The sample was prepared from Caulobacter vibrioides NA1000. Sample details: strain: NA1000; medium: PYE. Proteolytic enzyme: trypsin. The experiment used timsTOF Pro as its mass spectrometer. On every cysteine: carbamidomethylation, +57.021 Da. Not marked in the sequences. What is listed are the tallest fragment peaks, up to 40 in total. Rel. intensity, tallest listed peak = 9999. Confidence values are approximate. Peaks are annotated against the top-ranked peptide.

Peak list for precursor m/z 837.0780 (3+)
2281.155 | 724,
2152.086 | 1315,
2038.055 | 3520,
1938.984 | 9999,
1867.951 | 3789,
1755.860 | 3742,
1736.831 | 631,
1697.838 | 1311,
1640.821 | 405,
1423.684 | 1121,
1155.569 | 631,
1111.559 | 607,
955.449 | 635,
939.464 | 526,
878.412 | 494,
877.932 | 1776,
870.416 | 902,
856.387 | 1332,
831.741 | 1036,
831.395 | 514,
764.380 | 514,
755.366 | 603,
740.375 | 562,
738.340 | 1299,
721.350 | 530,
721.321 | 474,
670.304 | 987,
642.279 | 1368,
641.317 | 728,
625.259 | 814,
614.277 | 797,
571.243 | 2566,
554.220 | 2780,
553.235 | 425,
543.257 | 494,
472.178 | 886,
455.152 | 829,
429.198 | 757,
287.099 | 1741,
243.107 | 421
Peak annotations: 614.28 -> y5 | 856.39 -> y8 | 955.45 -> y9 | 1155.57 -> y11 | 1640.82 -> y16 | 1697.84 -> y17 | 877.93 -> y18++ | 1867.95 -> y19 | 1938.98 -> y20 | 2038.06 -> y21 | 2152.09 -> y22 | 287.10 -> b3 | 472.18 -> b5 | 571.24 -> b6 | 642.28 -> b7 | 755.37 -> b8 | 1736.83 -> y18-H2O | 455.15 -> b5-NH3 | 553.24 -> b6-H2O | 554.22 -> b6-NH3 | 625.26 -> b7-NH3 | 738.34 -> b8-NH3 | 1423.68 -> b16-H2O | 831.40 -> precursor-NH3+++ | 243.11 -> internal GAN
Assignment: NDGANVAIGGGVESISLVNAGGHMNR
Probability correct: 90%
Modified residues: none
Molecular formula: C102H169N35O37S
Precursor mass error: -0.7 ppm
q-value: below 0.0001
Protein's organism: Caulobacter vibrioides
Observed mass: 2508.212 Da